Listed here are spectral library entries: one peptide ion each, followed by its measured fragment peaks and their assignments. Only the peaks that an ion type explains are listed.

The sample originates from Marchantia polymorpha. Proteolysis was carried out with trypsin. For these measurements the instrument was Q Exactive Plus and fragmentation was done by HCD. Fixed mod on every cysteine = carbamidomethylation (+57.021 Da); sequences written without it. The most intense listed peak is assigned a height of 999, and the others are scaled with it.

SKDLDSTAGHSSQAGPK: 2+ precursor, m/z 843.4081
[1242.570,742] = y13
[1127.543,418] = y12
[939.458,412] = y10
[868.422,648] = y9
[834.402,571] = precursor-H2O++
[811.401,543] = y8
[735.842,999] = y15++
[678.327,600] = y14++
[674.338,734] = y7
[559.274,702] = b5
[331.162,373] = b3
[129.102,438] = y1-H2O
Certainty: secure

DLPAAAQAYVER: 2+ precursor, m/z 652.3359
[1075.551,332] = y10
[978.499,350] = y9
[907.460,554] = y8
[890.430,27] = y8-NH3
[836.423,458] = y7
[765.388,354] = y6
[748.359,24] = y6-NH3
[637.328,219] = y5
[566.291,136] = y4
[538.279,999] = y10++
[529.768,31] = y10-NH3++
[529.269,21] = y10-H2O++
[510.263,36] = internal PAAAQA
[468.241,42] = b5
[439.230,66] = internal PAAAQ
[403.227,59] = y3
[397.207,32] = b4
[326.170,84] = b3
[311.170,142] = internal PAAA
[304.161,56] = y2
[271.139,16] = internal AAQ
[240.133,340] = internal PAA
[229.118,71] = b2
[201.123,382] = a2
[200.102,21] = internal AQ
[175.119,86] = y1
[169.097,418] = internal PA
[141.102,304] = internal PA-CO
Certainty: secure

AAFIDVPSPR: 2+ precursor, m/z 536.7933
[930.501,132] = y8
[783.434,291] = y7
[670.350,774] = y6
[555.324,579] = y5
[518.263,34] = b5
[456.255,645] = y4
[439.228,46] = y4-NH3
[376.185,174] = internal FID
[290.149,303] = b3
[261.159,97] = internal FI
[255.145,72] = y2-NH3
[233.164,292] = internal FI-CO
[175.118,35] = y1
[143.081,131] = b2
[120.081,999] = Imm-F
[115.087,108] = a2
Certainty: secure

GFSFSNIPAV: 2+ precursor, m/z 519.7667
[753.356,88] = b7
[736.330,89] = b7-NH3
[735.344,103] = b7-H2O
[622.260,41] = b6-H2O
[436.180,55] = internal SFSN
[399.259,68] = y4
[349.150,66] = internal FSN
[315.167,40] = internal SNI
[292.128,97] = b3
[286.175,999] = y3
[274.117,80] = b3-H2O
[235.107,80] = internal FS
[207.113,64] = internal FS-CO
[205.097,193] = b2
[202.082,61] = internal SN
[189.123,173] = y2
[177.102,555] = a2
[169.097,617] = internal PA
[141.102,234] = internal PA-CO
[120.081,398] = Imm-F
[118.086,252] = y1
Certainty: secure

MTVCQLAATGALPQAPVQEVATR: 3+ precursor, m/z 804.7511
[1195.637,999] = y11
[1104.516,114] = b11
[1098.589,95] = y10
[1086.499,90] = b11-H2O
[1033.476,47] = b10
[1015.466,72] = b10-H2O
[970.527,318] = y9
[899.490,787] = y8
[875.413,62] = b8
[733.328,63] = b6
[703.368,74] = y6
[654.861,47] = y12++
[598.322,695] = y11++
[589.809,98] = y11-NH3++
[485.767,79] = y9++
[450.249,133] = y8++
[446.272,63] = y4
[347.202,43] = y3
[297.154,341] = internal PQA
[289.095,42] = internal CQ
[226.118,455] = internal PQ
[198.123,72] = internal PQ-CO
[175.118,59] = y1
Certainty: secure

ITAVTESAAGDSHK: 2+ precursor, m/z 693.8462
[1172.557,244] = y12
[1101.513,237] = y11
[1002.447,999] = y10
[901.403,426] = y9
[772.360,538] = y8
[685.323,238] = y7
[637.309,187] = y13++
[614.294,154] = y6
[586.782,161] = y12++
[543.255,198] = y5
[501.726,115] = y10++
[286.177,242] = b3
[272.161,166] = internal TAV
[268.165,813] = b3-H2O
[215.140,213] = b2
[197.129,316] = b2-H2O
[187.144,172] = a2
[173.093,139] = internal TA
[147.113,251] = y1
[129.103,305] = y1-H2O
Certainty: secure